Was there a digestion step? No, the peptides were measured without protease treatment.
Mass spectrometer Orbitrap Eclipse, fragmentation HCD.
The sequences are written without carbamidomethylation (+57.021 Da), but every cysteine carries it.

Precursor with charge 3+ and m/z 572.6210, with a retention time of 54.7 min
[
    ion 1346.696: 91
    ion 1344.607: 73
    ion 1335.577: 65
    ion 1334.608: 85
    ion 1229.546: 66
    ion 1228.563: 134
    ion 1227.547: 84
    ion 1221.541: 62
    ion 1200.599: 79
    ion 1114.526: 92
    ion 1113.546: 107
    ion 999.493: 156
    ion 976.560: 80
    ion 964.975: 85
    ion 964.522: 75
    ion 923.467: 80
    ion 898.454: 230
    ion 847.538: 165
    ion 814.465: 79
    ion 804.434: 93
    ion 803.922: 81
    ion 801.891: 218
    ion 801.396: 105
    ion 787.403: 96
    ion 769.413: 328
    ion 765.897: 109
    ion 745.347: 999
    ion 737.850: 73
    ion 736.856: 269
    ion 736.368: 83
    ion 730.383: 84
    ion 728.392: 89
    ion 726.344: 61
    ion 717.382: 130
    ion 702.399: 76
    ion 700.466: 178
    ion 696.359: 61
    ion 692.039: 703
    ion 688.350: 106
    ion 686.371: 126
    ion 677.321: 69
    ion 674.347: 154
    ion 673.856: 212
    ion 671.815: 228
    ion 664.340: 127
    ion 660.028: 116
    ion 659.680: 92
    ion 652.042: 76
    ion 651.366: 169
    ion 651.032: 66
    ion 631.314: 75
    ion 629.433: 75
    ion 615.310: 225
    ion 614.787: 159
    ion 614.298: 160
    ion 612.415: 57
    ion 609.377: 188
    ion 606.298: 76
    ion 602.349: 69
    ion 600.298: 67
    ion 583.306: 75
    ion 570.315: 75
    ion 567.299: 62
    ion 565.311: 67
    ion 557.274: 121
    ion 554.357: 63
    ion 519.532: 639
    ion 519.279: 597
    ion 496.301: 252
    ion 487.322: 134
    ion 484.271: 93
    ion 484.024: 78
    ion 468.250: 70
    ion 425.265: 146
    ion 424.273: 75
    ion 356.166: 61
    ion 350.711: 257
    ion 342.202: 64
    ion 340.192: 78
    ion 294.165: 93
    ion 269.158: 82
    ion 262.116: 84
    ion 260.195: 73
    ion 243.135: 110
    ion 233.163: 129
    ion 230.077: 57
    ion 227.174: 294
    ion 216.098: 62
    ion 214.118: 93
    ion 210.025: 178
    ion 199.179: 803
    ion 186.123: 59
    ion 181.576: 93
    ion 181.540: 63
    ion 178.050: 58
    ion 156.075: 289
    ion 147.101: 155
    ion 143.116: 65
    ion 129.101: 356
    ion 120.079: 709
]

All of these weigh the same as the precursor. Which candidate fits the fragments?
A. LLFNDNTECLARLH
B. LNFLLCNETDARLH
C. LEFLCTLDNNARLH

Choice A, LLFNDNTECLARLH. How many b and y ions match? 16 for A, 7 for B and 6 for C.

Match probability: 99%
Fragment ions: 745.35: y12^2+, 199.18: a2, 120.08: imm. F, 769.41: y6, 227.17: b2, 156.08: y1, 496.30: y4, 898.45: y7, 671.82: y11^2+, 801.89: y13^2+, 609.38: y5, 614.79: y10^2+, 999.49: y8, 425.27: y3, 1228.56: y10, 557.27: y9^2+, 1113.55: y9, 269.16: y2